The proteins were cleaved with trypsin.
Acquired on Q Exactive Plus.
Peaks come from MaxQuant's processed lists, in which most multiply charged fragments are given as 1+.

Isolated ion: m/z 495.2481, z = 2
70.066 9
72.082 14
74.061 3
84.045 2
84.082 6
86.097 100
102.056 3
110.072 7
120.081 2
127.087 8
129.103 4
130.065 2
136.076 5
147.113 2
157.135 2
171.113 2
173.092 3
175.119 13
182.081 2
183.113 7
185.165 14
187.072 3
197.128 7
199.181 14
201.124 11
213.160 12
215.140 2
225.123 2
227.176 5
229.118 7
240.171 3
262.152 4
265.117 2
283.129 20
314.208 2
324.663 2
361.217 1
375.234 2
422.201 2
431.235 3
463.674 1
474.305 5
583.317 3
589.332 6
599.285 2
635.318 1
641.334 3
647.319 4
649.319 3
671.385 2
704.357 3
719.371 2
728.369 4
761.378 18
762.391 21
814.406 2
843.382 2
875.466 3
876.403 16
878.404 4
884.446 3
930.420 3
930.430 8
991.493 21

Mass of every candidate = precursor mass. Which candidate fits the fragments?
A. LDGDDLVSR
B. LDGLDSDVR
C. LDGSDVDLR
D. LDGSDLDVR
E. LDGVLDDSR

The peptide is LDGDDLVSR (A). Series b and y, matched ions: 9 for A, 5 for B, 5 for C, 5 for D and 6 for E.

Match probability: 99%
Peak identities: 175.119 y1; 262.152 y2; 361.217 y3; 474.305 y4; 589.332 y5; 704.357 y6; 761.378 y7; 876.403 y8; 229.118 b2; 201.124 a2; 185.165 int(LV-CO); 213.160 int(LV); 72.082 imm(V); 86.097 imm(L/I)